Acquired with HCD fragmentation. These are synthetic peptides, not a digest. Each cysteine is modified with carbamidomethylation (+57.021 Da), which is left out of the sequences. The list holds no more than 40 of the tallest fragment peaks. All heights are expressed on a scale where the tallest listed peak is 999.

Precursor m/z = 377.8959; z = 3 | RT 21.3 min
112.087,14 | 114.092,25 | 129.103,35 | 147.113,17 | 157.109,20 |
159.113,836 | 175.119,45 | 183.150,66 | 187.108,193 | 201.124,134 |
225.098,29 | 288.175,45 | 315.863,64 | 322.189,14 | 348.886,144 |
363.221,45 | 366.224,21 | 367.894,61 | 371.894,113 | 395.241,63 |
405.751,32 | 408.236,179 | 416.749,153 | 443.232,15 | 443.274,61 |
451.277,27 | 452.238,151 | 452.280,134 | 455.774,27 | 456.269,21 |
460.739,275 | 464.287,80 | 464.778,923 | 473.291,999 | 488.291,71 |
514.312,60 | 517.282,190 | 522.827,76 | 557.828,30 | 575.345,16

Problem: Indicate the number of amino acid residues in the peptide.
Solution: A total of 9 residues.

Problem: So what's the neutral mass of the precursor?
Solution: In daltons, 1130.666, from (m/z − 1.00728) × 3.

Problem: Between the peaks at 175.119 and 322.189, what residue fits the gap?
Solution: The residue mass of phenylalanine (F) is 147.068, which matches the gap of 147.070.

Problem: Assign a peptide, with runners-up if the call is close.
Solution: SVLTRPRFR, probability 99%

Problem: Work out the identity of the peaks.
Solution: 112.09 Imm-R-NH3 | 157.11 y1-H2O | 159.11 a2 | 175.12 y1 | 187.11 b2 | 288.18 y4++ | 315.86 y7+++ | 322.19 y2 | 348.89 y8+++ | 366.22 y5++ | 371.89 p-H2O+++ | 405.75 b7++ | 408.24 y6-NH3++ | 416.75 y6++ | 464.29 y7-H2O++ | 464.78 y7-NH3++ | 473.29 y7++ | 514.31 y8-NH3++ | 522.83 y8++ | 575.35 y4